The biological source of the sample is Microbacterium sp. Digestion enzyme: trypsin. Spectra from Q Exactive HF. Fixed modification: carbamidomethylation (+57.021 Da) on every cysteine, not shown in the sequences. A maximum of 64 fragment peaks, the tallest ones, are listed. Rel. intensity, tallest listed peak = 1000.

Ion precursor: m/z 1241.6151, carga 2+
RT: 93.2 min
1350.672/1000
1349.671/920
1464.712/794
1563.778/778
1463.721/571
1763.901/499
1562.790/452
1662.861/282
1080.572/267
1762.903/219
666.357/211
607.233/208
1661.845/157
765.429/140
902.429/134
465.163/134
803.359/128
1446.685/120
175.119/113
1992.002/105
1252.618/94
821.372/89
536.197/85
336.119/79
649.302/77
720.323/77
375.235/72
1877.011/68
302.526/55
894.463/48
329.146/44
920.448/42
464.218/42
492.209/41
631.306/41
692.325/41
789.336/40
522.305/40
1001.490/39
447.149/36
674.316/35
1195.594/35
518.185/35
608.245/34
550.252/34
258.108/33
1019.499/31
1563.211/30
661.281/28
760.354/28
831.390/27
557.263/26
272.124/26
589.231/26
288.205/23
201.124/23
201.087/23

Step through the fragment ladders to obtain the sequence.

A precursor at m/z 1241.6151 with charge 2+ means a neutral mass of 2481.216 Da.

Beginning at water plus a proton (19.018), read the y ions from the C-terminus:
y1 175.119: +156.101 = R
y2 288.205: +113.086 = L/I
y3 375.235: +87.030 = S
y4 522.305: +147.070 = F
y6 666.357: +144.052 = perhaps G + S (order unknown)
y7 765.429: +99.072 = V
y8 894.463: +129.034 = E
y10 1080.572: +186.109 = perhaps S + V (order unknown)
y11 1195.594: +115.022 = D
y12 1252.618: +57.024 = G
y13 1349.671: +97.053 = P
y14 1463.721: +114.050 = N
y15 1562.790: +99.069 = V
y16 1661.845: +99.055 = V
y17 1762.903: +101.058 = T
From the final y ion to the whole peptide (MH+): 719.32 = a stretch of undetermined residues

b ions: N-terminus first, starting mass one proton (1.007):
b? 272.124: +271.117 = perhaps D + R (order unknown)
b? 329.146: +57.022 = G
b? 492.209: +163.063 = Y
b? 607.233: +115.024 = D
b? 720.323: +113.090 = L/I
b? 821.372: +101.049 = T
b? 920.448: +99.076 = V
b? 1019.499: +99.051 = V

From these steps alone: (271.117 Da)GYDLTVVNPGD(186.109 Da)EV(144.052 Da)FSLR. L stands for leucine or isoleucine, which have the same mass.

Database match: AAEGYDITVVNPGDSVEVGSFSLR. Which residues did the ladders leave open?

AAE weighs 271.117, for the gap of 271.117.
SV weighs 186.100, for the gap of 186.109.
GS weighs 144.053, for the gap of 144.052.
Total: 2481.202 Da calculated, 2481.216 Da from the precursor.

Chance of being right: 0.99
Fragment matches: 175.119: y1, 201.087: AE internal, 201.124: TV internal, 258.108: AEG internal, 272.124: b3, 288.205: y2, 329.146: b4, 336.119: GYD internal, 375.235: y3, 465.163: EGYD internal, 492.209: b5, 522.305: y4, 589.231: b6-H2O, 607.233: b6, 666.357: y6, 692.325: a7, 720.323: b7, 765.429: y7, 803.359: b8-H2O, 821.372: b8, 894.463: y8, 902.429: b9-H2O, 920.448: b9, 1001.490: b10-H2O, 1019.499: b10, 1080.572: y10, 1195.594: y11, 1252.618: y12, 1349.671: y13, 1350.672: y13 iso1, 1446.685: y14-NH3, 1463.721: y14, 1562.790: y15, 1661.845: y16, 1662.861: y16 iso1, 1762.903: y17